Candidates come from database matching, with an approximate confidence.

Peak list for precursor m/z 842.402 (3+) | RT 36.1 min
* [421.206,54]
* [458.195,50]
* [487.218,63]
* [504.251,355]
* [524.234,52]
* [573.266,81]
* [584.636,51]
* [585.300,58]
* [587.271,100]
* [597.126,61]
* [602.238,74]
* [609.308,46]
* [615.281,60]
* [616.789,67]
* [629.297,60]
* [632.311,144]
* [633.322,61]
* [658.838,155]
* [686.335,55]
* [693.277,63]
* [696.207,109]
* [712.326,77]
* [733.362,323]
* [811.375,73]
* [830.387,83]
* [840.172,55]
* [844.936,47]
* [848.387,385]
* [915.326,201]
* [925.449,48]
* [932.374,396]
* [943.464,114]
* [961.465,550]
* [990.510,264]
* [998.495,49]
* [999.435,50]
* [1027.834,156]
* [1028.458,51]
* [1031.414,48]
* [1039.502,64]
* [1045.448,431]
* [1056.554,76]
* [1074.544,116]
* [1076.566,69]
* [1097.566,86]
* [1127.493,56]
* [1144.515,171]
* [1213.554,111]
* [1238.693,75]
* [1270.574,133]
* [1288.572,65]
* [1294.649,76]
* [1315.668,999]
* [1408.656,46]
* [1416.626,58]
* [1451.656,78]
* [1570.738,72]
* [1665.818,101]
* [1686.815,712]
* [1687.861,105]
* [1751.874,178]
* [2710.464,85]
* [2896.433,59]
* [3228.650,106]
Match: NNSTSDGQQIVSGYIIDTQTNNR
Assignment confidence: near certain, 99%
Molecular formula: C102H165N33O42
Calculated monoisotopic mass: 2524.1790 Da
Bonds covered: 11 of 22
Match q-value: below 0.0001
Protein: CarboxypepD_reg-like domain-containing protein (SAMN05444388_102348, A0A1M5J1J0)
Position in protein: 117-139
Species: Flavobacterium johnsoniae
Measured neutral mass: 2524.184 Da
Matched peaks:
y8	961.465
b10	1045.448
b9	932.374
y7	848.387
y4	504.251
y6	733.362
b9-NH3	915.326
b11	1144.515
y5	632.311
b13-H2O	1270.574
y9	1074.544
y8-H2O	943.464
b12-H2O	1213.554
y7-H2O	830.387
b14	1451.656
y9-H2O	1056.554
y11	1294.649
b13	1288.572
y4-NH3	487.218
y5-NH3	615.281
b11-NH3	1127.493
internal SGYI	421.206
internal QTNN	458.195
Further peaks fit a co-eluting peptide: LENTEVNQFELGYK/2 at m/z 842.42, with b6 686.335, y8 998.495, y9 1097.566, y13 1570.738

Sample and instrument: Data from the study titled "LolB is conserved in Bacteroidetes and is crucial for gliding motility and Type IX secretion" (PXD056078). The sample is from Flavobacterium johnsoniae. The protein sample was treated with trypsin for digestion. The instrument used was timsTOF Pro.